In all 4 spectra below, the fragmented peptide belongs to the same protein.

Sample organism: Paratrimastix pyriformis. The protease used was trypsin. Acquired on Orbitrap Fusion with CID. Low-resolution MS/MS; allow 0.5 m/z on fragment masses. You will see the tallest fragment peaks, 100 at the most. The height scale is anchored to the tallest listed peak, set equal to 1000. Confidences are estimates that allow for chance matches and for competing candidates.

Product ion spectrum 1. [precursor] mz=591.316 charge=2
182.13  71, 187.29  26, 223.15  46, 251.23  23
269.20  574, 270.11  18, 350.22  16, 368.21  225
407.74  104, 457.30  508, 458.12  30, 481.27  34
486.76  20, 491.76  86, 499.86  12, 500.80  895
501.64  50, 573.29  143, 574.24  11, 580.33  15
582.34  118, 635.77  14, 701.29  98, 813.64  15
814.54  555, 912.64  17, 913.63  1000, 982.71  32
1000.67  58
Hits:
1. [+229.1629]-DQDLIVSY (0.99)
Labelled peaks: y1 at 182.13, y2-H2O at 251.23, y2 at 269.20, y3-H2O at 350.22, y3 at 368.21, y4 at 481.27, parent-H2O²⁺ at 582.34, b4 at 701.29, b5 at 814.54, b6 at 913.63, b7-H2O at 982.71, b7 at 1000.67

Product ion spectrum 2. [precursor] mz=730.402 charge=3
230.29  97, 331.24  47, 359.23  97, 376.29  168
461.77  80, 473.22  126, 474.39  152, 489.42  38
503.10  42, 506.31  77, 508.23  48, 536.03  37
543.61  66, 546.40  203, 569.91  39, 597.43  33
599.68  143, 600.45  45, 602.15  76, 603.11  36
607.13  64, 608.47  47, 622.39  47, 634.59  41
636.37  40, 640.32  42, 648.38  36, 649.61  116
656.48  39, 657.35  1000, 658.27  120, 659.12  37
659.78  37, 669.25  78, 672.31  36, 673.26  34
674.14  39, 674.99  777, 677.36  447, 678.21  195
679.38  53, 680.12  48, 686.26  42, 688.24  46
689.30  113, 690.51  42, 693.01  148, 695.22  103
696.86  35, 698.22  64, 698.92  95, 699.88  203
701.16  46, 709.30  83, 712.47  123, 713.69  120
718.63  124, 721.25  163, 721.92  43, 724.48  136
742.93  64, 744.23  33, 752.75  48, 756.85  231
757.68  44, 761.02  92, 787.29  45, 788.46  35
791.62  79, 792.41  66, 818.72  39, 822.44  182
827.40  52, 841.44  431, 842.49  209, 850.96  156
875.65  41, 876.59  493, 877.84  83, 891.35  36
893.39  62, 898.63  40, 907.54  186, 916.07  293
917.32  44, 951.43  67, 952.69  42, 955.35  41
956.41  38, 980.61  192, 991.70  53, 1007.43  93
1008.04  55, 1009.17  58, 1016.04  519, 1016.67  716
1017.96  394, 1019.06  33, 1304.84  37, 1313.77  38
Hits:
1. [+229.1629]-EFYGDK[+229.1629]DAQMGIK[+229.1629] (0.99)
Labelled peaks: a1 at 331.24, b1 at 359.23, y1 at 376.29, y2 at 489.42, b2 at 506.31, y3 at 546.40, b6²⁺ at 599.68, b7²⁺ at 657.35, y8²⁺ at 674.99, y4 at 677.36, y4+i at 678.21, b8²⁺ at 693.01, parent-H2O³⁺ at 724.48, b9²⁺ at 756.85, y10²⁺ at 761.02, b10²⁺ at 822.44, b5 at 841.44, b11²⁺ at 850.96, y6 at 876.59, y12²⁺ at 916.07, y7 at 991.70, b7 at 1313.77

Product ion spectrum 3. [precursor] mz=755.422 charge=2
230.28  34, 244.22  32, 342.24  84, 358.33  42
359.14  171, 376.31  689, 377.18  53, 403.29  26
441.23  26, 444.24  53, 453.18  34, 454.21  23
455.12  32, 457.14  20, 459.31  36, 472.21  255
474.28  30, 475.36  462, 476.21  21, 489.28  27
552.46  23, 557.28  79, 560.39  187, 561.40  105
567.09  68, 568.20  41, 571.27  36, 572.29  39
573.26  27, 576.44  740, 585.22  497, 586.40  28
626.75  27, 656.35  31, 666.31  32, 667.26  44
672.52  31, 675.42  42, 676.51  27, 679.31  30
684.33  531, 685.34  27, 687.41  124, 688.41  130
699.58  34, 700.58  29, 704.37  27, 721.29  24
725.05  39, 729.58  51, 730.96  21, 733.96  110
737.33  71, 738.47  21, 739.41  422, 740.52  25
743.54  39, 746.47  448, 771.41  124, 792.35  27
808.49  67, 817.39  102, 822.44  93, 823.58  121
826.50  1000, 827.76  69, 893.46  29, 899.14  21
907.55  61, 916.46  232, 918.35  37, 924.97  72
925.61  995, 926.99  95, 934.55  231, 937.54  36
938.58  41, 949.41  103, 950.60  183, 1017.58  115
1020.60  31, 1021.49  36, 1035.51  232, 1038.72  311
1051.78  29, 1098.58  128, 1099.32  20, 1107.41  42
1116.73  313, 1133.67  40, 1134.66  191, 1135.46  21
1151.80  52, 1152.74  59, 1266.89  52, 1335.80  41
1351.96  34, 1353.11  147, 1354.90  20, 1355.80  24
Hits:
1. DQDLIVSYTVK[+229.1629] (0.99)
Labelled peaks: b2 at 244.22, b3-NH3 at 342.24, y1-H2O at 358.33, b3 at 359.14, y1 at 376.31, y1+i at 377.18, a4 at 444.24, b4-NH3 at 455.12, b4 at 472.21, y2 at 475.36, y2+i at 476.21, a5 at 557.28, y3 at 576.44, b5 at 585.22, b5+i at 586.40, a6 at 656.35, b6-H2O at 666.31, b6-NH3 at 667.26, b6 at 684.33, b6+i at 685.34, y4 at 739.41, y4+i at 740.52, parent-H2O²⁺ at 746.47, b7 at 771.41, y5-H2O at 808.49, y5 at 826.50, y6-H2O at 907.55, b8-H2O at 916.46, y6 at 925.61, b8 at 934.55, b9-H2O at 1017.58, y7-H2O at 1020.60, b9 at 1035.51, y7 at 1038.72, y8-H2O at 1133.67, b10 at 1134.66, y8 at 1151.80

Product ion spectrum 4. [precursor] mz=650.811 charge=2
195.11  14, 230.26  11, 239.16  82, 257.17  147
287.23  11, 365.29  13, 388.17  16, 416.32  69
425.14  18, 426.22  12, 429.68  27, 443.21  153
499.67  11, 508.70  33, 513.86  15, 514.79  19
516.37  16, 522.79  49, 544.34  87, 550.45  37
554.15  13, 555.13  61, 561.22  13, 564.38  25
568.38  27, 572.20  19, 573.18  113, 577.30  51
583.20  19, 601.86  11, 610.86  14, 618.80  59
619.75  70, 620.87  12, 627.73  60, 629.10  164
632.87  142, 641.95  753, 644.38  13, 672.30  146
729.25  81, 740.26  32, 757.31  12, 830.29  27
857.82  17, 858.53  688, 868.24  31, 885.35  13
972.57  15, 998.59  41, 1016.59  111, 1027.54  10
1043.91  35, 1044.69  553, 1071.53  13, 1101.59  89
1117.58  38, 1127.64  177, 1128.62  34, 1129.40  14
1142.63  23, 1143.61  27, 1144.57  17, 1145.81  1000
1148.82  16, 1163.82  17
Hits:
1. [+229.1629]-GEQQGEWTH (0.99)
Labelled peaks: y2-H2O at 239.16, y2 at 257.17, b2 at 416.32, y3 at 443.21, b3 at 544.34, y5 at 629.10, parent-H2O²⁺ at 641.95, b4 at 672.30, b5 at 729.25, y6-NH3 at 740.26, b6 at 858.53, a7 at 1016.59, b7 at 1044.69, a8 at 1117.58, b8-H2O at 1127.64, b8 at 1145.81

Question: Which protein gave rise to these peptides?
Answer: Calnexin 1 (PAPYR_8154, A0ABQ8UFE8).

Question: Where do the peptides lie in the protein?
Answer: GEQQGEWTH (81-89), EFYGDKDAQMGIK (93-105), DQDLIVSY (127-134), DQDLIVSYTVK (127-137).

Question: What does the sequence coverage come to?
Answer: Of 877 residues, they cover 33 (4%).